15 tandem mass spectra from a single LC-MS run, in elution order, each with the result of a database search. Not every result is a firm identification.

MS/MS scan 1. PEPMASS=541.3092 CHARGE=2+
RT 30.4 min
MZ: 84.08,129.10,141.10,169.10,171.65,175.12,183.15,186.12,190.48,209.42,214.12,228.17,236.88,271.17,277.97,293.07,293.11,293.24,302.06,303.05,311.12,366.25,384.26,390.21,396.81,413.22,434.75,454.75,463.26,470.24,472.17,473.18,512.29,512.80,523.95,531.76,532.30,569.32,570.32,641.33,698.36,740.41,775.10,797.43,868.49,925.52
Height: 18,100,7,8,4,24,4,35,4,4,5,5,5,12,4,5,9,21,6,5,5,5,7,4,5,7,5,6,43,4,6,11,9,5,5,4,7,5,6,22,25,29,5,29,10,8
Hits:
1. GVKVE(cam)VTHR (prob. 0.55)
2. GVKVEVTH(cam)R (prob. 0.20)
Too few site-determining ions to place the modification firmly.
Assignments for the first candidate: 84.08 (immonium K-NH3); 129.10 (a2); 175.12 (y1); 228.17 (VK internal); 366.25 (b4-H2O); 384.26 (b4); 413.22 (y3); 454.75 (y7-NH3++); 463.26 (y7++); 512.29 (y4); 512.80 (y8++); 532.30 (prec-H2O++); 570.32 (b5); 698.36 (y5); 797.43 (y6); 925.52 (y7)

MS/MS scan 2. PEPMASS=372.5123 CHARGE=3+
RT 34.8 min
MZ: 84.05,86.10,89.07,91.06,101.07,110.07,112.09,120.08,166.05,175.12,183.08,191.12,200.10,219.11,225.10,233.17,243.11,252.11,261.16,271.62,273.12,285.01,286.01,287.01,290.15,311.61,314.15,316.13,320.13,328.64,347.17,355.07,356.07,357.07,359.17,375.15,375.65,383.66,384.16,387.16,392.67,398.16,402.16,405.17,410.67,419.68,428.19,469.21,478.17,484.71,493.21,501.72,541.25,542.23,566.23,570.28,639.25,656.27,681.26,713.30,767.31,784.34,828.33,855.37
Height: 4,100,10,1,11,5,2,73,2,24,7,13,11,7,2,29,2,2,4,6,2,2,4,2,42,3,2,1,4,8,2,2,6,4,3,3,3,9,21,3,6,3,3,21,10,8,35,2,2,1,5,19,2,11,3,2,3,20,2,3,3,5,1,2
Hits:
1. LFAQNHN(deam)DR (prob. 0.99)
Assignments: 84.05 (immonium Q-NH3); 86.10 (immonium L/I); 101.07 (immonium Q); 110.07 (immonium H); 112.09 (immonium R-NH3); 120.08 (immonium F); 175.12 (y1); 191.12 (FA-CO internal); 200.10 (AQ internal); 219.11 (FA internal); 233.17 (a2); 243.11 (QN internal); 252.11 (NH internal); 261.16 (b2); 271.62 (y4++); 273.12 (y2-NH3); 290.15 (y2); 314.15 (AQN internal); 320.13 (y5-NH3++); 328.64 (y5++); 347.17 (b6-H2O++); 383.66 (y6-H2O++); 384.16 (y6-NH3++); 387.16 (y3-H2O); 392.67 (y6++); 405.17 (y3); 419.68 (y7-NH3++); 428.19 (y7++); 493.21 (y8-NH3++); 501.72 (y8++); 542.23 (y4); 639.25 (y5-NH3); 656.27 (y5); 767.31 (y6-NH3); 784.34 (y6); 855.37 (y7)

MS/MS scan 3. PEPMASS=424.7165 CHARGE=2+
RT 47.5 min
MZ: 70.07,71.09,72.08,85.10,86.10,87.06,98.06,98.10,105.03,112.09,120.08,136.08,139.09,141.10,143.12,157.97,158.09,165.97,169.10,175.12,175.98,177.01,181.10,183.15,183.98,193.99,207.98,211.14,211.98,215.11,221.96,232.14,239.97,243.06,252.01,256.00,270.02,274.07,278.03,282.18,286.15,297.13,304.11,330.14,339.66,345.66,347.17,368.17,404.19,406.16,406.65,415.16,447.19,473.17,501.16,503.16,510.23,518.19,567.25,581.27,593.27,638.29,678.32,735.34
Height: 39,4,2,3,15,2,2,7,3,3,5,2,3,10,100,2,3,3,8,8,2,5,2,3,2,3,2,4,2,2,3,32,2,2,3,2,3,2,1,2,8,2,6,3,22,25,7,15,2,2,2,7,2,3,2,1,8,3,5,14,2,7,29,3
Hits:
1. LPAYD(cam)GR (prob. 0.40)
Assignments: 70.07 (immonium P); 86.10 (immonium L/I); 112.09 (immonium R-NH3); 136.08 (immonium Y); 158.09 (y1-NH3); 175.12 (y1); 183.15 (a2); 211.14 (b2); 215.11 (y2-NH3); 232.14 (y2); 282.18 (b3); 368.17 (y6++); 404.19 (y3); 567.25 (y4); 638.29 (y5); 735.34 (y6)

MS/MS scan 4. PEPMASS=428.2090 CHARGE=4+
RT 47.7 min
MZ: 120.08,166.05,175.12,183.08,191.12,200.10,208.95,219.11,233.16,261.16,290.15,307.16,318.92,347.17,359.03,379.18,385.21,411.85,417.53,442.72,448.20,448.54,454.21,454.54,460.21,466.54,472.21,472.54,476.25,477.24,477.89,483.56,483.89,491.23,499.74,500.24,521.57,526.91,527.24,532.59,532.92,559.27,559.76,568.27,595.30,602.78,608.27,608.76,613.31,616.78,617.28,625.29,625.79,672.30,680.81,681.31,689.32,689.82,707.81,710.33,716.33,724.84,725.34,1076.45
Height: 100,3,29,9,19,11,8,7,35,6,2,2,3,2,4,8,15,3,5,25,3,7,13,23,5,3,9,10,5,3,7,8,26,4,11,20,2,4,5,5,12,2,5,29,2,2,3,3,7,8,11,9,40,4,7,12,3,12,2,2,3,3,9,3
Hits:
1. LFAQN(deam)HNDRHSVDR (prob. 0.75)
2. LFAQ(deam)NHNDRHSVDR (prob. 0.20)
Too few site-determining ions to place the modification firmly.
Assignments for the first candidate: 120.08 (immonium F); 175.12 (y1); 191.12 (FA-CO internal); 200.10 (AQ internal); 219.11 (FA internal); 233.16 (a2); 261.16 (b2); 290.15 (y2); 307.16 (y5++); 347.17 (FAQ internal); 379.18 (y9+++); 385.21 (y6++); 417.53 (y10+++); 442.72 (y7++); 460.21 (y11+++); 476.25 (y4); 483.89 (y12+++); 491.23 (y8-NH3++); 499.74 (y8++); 532.92 (y13+++); 559.27 (y9-H2O++); 559.76 (y9-NH3++); 568.27 (y9++); 595.30 (y5-H2O); 613.31 (y5); 616.78 (y10-H2O++); 617.28 (y10-NH3++); 625.79 (y10++); 680.81 (y11-H2O++); 681.31 (y11-NH3++); 689.82 (y11++); 716.33 (y12-H2O++); 725.34 (y12++)

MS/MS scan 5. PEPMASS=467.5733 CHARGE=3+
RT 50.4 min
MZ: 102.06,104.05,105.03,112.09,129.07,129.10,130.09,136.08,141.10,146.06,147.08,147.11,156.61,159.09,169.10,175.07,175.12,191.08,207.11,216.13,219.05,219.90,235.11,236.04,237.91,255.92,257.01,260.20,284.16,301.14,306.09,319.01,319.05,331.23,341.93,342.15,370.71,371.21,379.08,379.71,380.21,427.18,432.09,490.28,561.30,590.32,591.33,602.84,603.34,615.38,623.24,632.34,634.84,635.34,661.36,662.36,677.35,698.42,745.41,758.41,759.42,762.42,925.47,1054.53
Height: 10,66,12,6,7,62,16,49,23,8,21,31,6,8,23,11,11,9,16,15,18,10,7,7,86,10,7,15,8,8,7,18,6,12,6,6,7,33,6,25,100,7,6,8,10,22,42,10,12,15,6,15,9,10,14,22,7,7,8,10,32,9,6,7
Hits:
1. MSKQYM(ox)ANVALK selected as M+1 (prob. 0.99)
Assignments: 104.05 (immonium M); 129.10 (y1-H2O); 130.09 (y1-NH3); 136.08 (immonium Y); 147.11 (y1); 191.08 (a2); 260.20 (y2); 331.23 (y3); 591.33 (y10++); 602.84 (y11-CH4SO++); 603.34 (y11-CH4SO++ isotope); 615.38 (y6); 634.84 (y11++); 635.34 (y11++ isotope); 698.42 (y7-CH4SO); 762.42 (y7); 925.47 (y8)

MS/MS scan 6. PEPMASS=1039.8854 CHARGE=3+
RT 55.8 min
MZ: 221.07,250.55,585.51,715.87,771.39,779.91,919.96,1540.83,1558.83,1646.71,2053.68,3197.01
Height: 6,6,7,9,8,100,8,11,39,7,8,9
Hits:
1. LFSAAAAATVDTATAPVVKPRSGGGKGGESTNK selected as M+1 (prob. 0.60)
Assignments: 771.39 (y16-NH3++); 779.91 (y16++); 1540.83 (y16-H2O); 1558.83 (b17)

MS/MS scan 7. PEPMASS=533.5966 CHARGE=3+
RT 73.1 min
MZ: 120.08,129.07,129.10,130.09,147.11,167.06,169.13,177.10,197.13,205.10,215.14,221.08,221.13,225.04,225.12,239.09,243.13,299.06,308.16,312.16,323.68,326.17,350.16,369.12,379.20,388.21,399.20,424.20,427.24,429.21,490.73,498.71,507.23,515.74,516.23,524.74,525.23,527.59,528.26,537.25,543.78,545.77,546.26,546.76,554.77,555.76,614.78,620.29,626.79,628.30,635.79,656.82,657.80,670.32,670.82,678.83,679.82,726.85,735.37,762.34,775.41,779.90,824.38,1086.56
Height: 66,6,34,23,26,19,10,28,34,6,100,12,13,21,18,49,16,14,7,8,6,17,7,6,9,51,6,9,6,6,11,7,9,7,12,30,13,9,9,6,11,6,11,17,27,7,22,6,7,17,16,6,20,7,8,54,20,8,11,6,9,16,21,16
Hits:
1. ELTFPVDERNTQK, carrying a sodium ion in place of a proton (+21.982 Da) at an undetermined site (prob. 0.90)
Assignments: 120.08 (immonium F); 129.10 (y1-H2O); 130.09 (y1-NH3); 147.11 (y1); 169.13 (PV-CO internal); 197.13 (PV internal); 215.14 (a2); 225.12 (b2-H2O); 243.13 (b2); 323.68 (y5++); 326.17 (b3-H2O); 379.20 (y6-H2O++); 388.21 (y6++); 527.59 (prec-H2O+++); 545.77 (y9-H2O++); 546.26 (b9-H2O++); 546.76 (b9-NH3++); 554.77 (y9++); 628.30 (y10++); 670.32 (y11-NH3++); 670.82 (y11-NH3++ isotope); 678.83 (y11++); 726.85 (b12++); 735.37 (y12++); 775.41 (y6); 824.38 (b7)

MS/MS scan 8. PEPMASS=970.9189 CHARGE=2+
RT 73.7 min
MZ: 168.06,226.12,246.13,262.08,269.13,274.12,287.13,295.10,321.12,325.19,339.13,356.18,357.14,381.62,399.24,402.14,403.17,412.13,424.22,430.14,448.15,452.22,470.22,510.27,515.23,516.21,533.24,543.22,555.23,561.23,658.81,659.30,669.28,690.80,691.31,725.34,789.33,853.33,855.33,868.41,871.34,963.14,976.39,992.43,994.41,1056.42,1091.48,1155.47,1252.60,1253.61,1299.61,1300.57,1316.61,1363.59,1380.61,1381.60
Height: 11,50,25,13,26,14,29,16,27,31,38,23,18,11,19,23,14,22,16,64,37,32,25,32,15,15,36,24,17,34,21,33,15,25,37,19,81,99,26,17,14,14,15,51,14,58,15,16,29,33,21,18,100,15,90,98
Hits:
1. EGTC(cam)LPQVGQWNM(ox)M(diox)NK (prob. 0.15)
2. EGTC(cam)LPQVGQW(diox)NMM(ox)NK (prob. 0.10)
3. EGTC(cam)LPQVGQW(diox)NM(ox)MNK (prob. 0.10)
Too few site-determining ions to place the modification firmly.
Assignments for the first candidate: 325.19 (PQV internal); 430.14 (b4-H2O); 448.15 (b4); 510.27 (PQVGQ internal); 533.24 (a5); 543.22 (b5-H2O); 561.23 (b5); 658.81 (y11-CH4SO++); 659.30 (y11-CH4SO++ isotope); 690.80 (y11++); 691.31 (y11++ isotope); 871.34 (y6); 992.43 (y8-CH4SO); 1056.42 (y8); 1155.47 (y9); 1363.59 (y11-NH3); 1380.61 (y11); 1381.60 (y11 isotope)

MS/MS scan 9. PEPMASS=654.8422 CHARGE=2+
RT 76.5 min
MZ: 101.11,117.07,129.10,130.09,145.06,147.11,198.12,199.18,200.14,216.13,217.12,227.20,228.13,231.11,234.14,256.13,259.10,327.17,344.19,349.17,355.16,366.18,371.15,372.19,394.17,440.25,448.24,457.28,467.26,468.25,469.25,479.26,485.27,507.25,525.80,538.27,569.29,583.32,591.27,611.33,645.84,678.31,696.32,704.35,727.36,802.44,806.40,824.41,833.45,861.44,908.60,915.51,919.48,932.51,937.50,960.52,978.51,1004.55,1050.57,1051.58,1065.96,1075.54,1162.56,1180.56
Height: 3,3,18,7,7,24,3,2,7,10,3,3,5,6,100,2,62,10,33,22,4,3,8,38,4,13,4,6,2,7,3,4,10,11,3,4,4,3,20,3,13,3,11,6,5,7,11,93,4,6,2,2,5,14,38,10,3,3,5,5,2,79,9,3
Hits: unidentified

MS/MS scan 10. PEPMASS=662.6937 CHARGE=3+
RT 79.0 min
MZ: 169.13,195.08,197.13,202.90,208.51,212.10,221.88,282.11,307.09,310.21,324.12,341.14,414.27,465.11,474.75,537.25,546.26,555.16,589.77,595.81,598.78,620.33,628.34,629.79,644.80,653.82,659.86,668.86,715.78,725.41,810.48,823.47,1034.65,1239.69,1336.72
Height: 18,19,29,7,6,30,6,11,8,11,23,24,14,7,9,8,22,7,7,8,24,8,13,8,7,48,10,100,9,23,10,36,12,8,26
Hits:
1. NPEPVLPPVSARPEQVEK (prob. 0.90)
Assignments: 169.13 (PV-CO internal); 195.08 (b2-NH3); 197.13 (PV internal); 212.10 (b2); 310.21 (PVL internal); 324.12 (b3-NH3); 341.14 (b3); 620.33 (y11++); 659.86 (y12-H2O++); 668.86 (y12++); 725.41 (y13++); 823.47 (y15++); 1336.72 (y12)

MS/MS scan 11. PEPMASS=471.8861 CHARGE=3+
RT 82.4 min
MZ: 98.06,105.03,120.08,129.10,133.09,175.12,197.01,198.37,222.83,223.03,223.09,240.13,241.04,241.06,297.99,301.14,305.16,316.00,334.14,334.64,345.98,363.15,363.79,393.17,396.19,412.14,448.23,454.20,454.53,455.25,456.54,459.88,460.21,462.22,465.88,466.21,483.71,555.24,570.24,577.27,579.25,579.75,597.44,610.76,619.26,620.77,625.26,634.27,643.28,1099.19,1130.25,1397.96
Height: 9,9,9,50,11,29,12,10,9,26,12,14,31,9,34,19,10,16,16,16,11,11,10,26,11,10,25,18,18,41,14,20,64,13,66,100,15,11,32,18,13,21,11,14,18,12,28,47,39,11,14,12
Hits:
1. KQSLGDGLESWR plus a calcium ion in place of two protons (+37.947 Da), site not determined (prob. 0.90)
Assignments: 120.08 (b2-H2O++); 175.12 (y1); 240.13 (b2-NH3); 334.14 (b6++); 448.23 (y3); 465.88 (prec-H2O+++); 466.21 (prec-NH3+++); 483.71 (b9++); 570.24 (y10-H2O++); 577.27 (y4); 579.25 (y10++); 634.27 (y11-H2O++); 643.28 (y11++)

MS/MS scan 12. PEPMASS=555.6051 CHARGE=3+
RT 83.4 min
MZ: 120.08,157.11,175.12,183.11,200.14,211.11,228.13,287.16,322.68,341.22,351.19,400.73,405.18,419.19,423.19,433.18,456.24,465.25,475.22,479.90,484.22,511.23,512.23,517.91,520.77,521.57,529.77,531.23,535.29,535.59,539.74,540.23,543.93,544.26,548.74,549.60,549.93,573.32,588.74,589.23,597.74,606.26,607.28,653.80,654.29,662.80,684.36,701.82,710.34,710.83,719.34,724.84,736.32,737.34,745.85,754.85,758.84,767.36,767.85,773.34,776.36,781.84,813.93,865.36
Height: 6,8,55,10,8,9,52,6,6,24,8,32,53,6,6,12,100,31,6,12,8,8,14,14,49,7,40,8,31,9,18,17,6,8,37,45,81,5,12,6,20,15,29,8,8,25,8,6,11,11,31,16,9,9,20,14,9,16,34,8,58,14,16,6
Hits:
1. INLLDEEVGAGGQRR plus a calcium ion in place of two protons (+37.947 Da), site not determined (prob. 0.90)
Assignments: 157.11 (y1-H2O); 175.12 (y1); 200.14 (a2); 211.11 (b2-NH3); 228.13 (b2); 287.16 (y5++); 322.68 (y6++); 341.22 (b3); 351.19 (y7++); 400.73 (y8++); 456.24 (y9-H2O++); 465.25 (y9++); 479.90 (y13+++); 517.91 (y14+++); 520.77 (y10-H2O++); 529.77 (y10++); 549.60 (prec-H2O+++); 549.93 (prec-NH3+++); 573.32 (y5); 597.74 (y11-NH3++); 606.26 (y11++); 607.28 (b5); 653.80 (y12-H2O++); 654.29 (y12-NH3++); 662.80 (y12++); 684.36 (y7-NH3); 710.34 (y13-H2O++); 710.83 (y13-NH3++); 719.34 (y13++); 736.32 (b6); 737.34 (b14-NH3++); 745.85 (b14++); 767.36 (y14-H2O++); 767.85 (y14-NH3++); 776.36 (y14++); 865.36 (b7)

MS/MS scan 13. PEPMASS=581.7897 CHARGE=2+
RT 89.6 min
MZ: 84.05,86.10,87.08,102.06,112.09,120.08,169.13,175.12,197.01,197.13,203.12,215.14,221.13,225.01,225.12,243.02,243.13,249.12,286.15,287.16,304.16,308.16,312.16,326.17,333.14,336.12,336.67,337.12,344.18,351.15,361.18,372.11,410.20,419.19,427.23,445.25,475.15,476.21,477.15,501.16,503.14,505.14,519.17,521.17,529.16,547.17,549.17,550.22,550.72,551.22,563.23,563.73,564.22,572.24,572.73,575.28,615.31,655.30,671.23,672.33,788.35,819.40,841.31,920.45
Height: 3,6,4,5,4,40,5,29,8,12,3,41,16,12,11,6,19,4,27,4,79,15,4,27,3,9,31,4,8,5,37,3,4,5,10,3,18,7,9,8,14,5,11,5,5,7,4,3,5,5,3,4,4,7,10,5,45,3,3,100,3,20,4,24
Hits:
1. ELTFPVD(cam)ER (prob. 0.65)
2. ELTFPVDE(cam)R (prob. 0.05)
Too few site-determining ions to place the modification firmly.
Assignments for the first candidate: 84.05 (immonium E-H2O); 86.10 (immonium L/I); 102.06 (a1); 112.09 (immonium R-NH3); 120.08 (immonium F); 169.13 (PV-CO internal); 175.12 (y1); 197.13 (PV internal); 215.14 (a2); 221.13 (TF-CO internal); 225.12 (b2-H2O); 243.13 (b2); 249.12 (TF internal); 286.15 (y2-H2O); 304.16 (y2); 326.17 (b3-H2O); 336.67 (y5++); 344.18 (b3); 410.20 (y6++); 445.25 (TFPV internal); 476.21 (y3); 575.28 (y4); 655.30 (y5-NH3); 672.33 (y5); 819.40 (y6); 920.45 (y7)

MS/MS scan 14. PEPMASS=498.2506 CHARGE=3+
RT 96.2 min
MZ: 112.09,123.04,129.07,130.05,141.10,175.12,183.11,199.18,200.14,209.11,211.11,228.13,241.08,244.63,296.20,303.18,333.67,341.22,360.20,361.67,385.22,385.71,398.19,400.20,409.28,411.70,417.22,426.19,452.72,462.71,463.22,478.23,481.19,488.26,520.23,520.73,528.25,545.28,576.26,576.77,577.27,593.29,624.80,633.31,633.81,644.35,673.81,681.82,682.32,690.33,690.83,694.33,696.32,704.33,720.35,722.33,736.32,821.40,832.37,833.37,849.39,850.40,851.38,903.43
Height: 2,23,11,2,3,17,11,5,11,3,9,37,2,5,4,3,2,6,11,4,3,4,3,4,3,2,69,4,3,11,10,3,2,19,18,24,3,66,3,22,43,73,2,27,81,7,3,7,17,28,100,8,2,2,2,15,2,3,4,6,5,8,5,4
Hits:
1. INLLDEEVGAGGQR, carrying a sodium ion in place of a proton (+21.982 Da) at an undetermined site (prob. 0.90)
Assignments: 112.09 (immonium R-NH3); 129.07 (GA internal); 175.12 (y1); 200.14 (a2); 209.11 (y4++); 211.11 (b2-NH3); 228.13 (b2); 244.63 (y5++); 303.18 (y2); 341.22 (b3); 360.20 (y3); 400.20 (y4-NH3); 417.22 (y4); 462.71 (y9++); 488.26 (y5); 520.23 (y10++); 528.25 (y6-NH3); 545.28 (y6); 576.77 (y11++); 624.80 (y12-NH3++); 633.31 (y12++); 644.35 (y7); 690.33 (y13++); 720.35 (b6); 832.37 (b7-NH3)

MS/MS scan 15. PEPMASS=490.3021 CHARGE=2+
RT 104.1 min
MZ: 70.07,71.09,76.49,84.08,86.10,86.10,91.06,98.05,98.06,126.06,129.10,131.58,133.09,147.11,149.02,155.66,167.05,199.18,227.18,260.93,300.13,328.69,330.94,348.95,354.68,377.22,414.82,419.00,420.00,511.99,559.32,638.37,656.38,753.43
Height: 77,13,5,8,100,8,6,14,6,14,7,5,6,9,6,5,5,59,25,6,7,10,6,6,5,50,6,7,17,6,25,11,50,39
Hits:
1. ILPPPW(ox)LK (prob. 0.50)
2. ILPPP(ox)WLK (prob. 0.20)
Too few site-determining ions to place the modification firmly.
Assignments for the first candidate: 70.07 (immonium P); 84.08 (immonium K-NH3); 86.10 (immonium L/I); 129.10 (y1-H2O); 147.11 (y1); 199.18 (a2); 227.18 (b2); 300.13 (PW(ox) internal); 328.69 (y5++); 377.22 (y6++); 559.32 (y4); 656.38 (y5); 753.43 (y6)

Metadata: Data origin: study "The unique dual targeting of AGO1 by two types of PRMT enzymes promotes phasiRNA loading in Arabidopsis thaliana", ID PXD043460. Sample from Arabidopsis thaliana. The study examines arginine methylation of the Arabidopsis silencing effector AGO1 and the PRMT enzymes responsible. An AGO1 protein band excised from SDS-PAGE was digested and analysed by LC-MS/MS to map symmetric and asymmetric arginine dimethylation sites. SDS-PAGE band excised, reduced (DTT), alkylated (iodoacetamide), in-gel trypsin digest; nanoLC C18 (Easy-nLC 1000) coupled to Q Exactive Plus, positive mode, DDA top10 HCD. Experimental condition: extract: in-gel trypsin digest. Proteins were subjected to digestion with trypsin.